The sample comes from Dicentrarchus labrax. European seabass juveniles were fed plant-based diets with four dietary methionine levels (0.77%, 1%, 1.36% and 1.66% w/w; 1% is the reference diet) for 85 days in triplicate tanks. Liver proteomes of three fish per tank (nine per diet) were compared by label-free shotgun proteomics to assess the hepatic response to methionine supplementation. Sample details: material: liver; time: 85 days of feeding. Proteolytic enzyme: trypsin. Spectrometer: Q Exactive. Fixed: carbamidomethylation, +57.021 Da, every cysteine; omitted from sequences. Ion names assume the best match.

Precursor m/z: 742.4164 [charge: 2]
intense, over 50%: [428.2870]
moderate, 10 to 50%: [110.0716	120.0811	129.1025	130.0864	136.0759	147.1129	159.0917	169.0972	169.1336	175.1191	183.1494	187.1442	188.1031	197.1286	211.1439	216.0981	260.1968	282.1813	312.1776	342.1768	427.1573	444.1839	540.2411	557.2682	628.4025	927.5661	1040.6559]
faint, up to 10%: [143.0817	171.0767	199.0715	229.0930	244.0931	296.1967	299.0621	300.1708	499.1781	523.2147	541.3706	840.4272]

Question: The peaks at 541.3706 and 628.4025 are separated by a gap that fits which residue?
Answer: Gap 87.0319: serine (S), residue mass 87.0320.

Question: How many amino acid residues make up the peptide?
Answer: It has 13 residues.

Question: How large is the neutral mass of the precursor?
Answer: Applying (m/z − 1.00728) × 2 yields 1482.818 Da.

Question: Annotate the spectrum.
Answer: 428.29 y4 | 927.57 y8 | 628.40 y6 | 129.10 y1-H2O | 216.10 b2 | 147.11 y1 | 169.10 PA internal | 282.18 LPA internal | 557.27 b5 | 444.18 b4 | 130.09 y1-NH3 | 427.16 b4-NH3 | 260.20 y2 | 183.15 LP-CO internal | 159.09 imm(W) | 188.10 a2 | 342.18 NNL internal | 211.14 LP internal | 540.24 b5-NH3 | 1040.66 y9 | 229.09 NN internal | 300.17 LW internal | 541.37 y5 | 199.07 b2-NH3

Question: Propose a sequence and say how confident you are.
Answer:
#1 NTNNLWISLPAIK | near certain

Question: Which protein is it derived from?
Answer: UTP--glucose-1-phosphate uridylyltransferase (LOC127355046, A0A8C4E224), residues 329 to 341.